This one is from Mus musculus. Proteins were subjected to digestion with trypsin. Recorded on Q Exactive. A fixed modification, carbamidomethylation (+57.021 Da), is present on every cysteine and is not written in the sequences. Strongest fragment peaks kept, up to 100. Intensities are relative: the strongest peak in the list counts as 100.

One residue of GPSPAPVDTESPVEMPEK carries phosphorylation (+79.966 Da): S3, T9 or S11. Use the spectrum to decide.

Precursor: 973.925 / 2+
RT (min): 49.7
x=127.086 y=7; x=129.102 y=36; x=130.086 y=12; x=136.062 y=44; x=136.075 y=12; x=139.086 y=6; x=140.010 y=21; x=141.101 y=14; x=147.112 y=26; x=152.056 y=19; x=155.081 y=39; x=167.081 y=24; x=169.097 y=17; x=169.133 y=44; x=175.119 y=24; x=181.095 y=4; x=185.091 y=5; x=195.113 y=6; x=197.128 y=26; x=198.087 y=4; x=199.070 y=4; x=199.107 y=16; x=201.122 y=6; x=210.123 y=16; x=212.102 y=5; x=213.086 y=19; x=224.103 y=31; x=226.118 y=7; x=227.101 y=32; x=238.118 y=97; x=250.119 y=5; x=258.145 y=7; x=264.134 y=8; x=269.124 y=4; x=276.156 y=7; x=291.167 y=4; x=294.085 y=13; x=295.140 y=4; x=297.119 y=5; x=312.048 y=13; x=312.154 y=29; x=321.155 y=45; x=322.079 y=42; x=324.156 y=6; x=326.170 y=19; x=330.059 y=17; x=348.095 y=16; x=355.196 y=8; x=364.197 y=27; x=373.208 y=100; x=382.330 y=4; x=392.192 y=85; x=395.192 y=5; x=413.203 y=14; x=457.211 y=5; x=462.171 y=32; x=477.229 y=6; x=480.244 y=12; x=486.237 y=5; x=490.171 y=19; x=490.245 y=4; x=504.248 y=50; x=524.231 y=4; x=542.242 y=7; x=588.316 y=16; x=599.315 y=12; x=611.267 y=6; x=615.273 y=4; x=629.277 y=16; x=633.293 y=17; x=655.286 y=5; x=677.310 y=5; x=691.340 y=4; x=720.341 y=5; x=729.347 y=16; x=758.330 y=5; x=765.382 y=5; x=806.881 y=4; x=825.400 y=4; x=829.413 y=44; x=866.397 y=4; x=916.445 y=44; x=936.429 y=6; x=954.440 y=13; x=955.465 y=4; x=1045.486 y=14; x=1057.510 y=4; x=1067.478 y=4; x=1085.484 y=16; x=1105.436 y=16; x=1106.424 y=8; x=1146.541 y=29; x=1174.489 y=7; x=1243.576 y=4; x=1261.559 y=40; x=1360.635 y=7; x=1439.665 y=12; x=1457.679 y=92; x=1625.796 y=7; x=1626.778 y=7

The site turns out to be S3: GPS[Phospho]PAPVDTESPVEMPEK. b3+ at 322.079, y11+ at 1261.559 and y13+ at 1457.679 can be explained by S3 but not by T9. S3, not S11, is consistent with b3+ at 322.079, y8+ at 916.445 and y13+ at 1457.679.

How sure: near certain
Peaks accounted for: 127.09 -> a2+, 129.10 -> y1-H2O+, 130.09 -> y1-NH3+, 141.10 -> internal-PA-CO, 147.11 -> y1+, 155.08 -> b2+, 167.08 -> internal-SP-H2O, 169.10 -> internal-PA, 169.13 -> internal-PV-CO, 185.09 -> internal-SP, 197.13 -> internal-PV, 199.11 -> internal-PE-CO, 224.10 -> b3-H3PO4+, 227.10 -> internal-PE, 258.15 -> y2-H2O+, 276.16 -> y2+, 294.09 -> a3+, 312.15 -> internal-PVD, 321.16 -> b4-H3PO4+, 322.08 -> b3+, 326.17 -> internal-PVE, 355.20 -> y3-H2O+, 373.21 -> y3+, 392.19 -> b5-H3PO4+, 413.20 -> internal-PVDT, 457.21 -> internal-PVEM, 462.17 -> a5+, 480.24 -> internal-PAPVD, 486.24 -> y4-H2O+, 490.17 -> b5+, 504.25 -> y4+, 542.24 -> internal-PVDTE, 588.32 -> b7-H3PO4+, 615.27 -> y5-H2O+, 629.28 -> internal-PVDTES, 633.29 -> y5+, 720.34 -> y13-H2O++, 729.35 -> y13++, 829.41 -> y7+, 916.45 -> y8+, 1045.49 -> y9+, 1146.54 -> y10+, 1261.56 -> y11+, 1360.64 -> y12+, 1439.67 -> y13-H2O+, 1457.68 -> y13+